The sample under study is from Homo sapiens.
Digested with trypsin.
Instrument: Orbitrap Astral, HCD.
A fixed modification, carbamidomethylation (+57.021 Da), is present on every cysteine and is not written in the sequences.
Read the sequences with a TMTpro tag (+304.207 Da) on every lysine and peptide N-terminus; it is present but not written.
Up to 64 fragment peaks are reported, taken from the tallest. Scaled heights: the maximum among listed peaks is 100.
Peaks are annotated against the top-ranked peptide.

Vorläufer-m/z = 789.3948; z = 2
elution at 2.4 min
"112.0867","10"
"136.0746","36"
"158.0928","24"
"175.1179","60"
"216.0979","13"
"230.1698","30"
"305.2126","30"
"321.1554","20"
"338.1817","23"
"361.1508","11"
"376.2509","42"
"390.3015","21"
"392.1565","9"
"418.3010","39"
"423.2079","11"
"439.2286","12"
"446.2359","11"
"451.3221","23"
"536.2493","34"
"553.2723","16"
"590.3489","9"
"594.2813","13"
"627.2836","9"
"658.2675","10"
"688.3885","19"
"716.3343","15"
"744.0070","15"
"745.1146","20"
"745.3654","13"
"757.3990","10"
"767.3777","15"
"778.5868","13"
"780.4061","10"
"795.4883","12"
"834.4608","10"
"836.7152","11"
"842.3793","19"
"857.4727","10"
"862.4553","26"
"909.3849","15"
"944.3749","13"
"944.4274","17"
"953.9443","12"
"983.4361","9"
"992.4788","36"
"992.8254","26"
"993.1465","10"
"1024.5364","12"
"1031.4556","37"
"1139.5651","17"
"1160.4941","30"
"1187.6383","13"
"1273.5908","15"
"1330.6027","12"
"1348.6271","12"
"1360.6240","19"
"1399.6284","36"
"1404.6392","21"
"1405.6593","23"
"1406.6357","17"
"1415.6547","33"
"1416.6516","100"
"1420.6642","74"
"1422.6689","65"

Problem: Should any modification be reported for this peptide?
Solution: No, nothing to report.

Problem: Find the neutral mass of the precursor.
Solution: 1576.775 Da [(m/z − 1.00728) × 2].

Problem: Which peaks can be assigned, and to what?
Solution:
  175.1179 y1 +R
  338.1817 y2 +Y
  439.2286 y3 +T
  553.2723 y4 +N
  716.3343 y5 +Y
  944.4274 y7 +NN
  1031.4556 y8 +S
  1160.4941 y9 +E
  418.3010 b1 +L
  862.4553 b5
  1139.5651 b7 +YN
  158.0928 y1-17
  321.1554 y2-17
  536.2493 y4-17
  390.3015 a1
  834.4608 a5
  392.1565 internal NNY
  112.0867 imm(R-17)
  136.0746 imm(Y)
  305.2126 intact tag

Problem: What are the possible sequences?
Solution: LESNNYNTYR
Posterior probability: 0.99
Other possibilities: none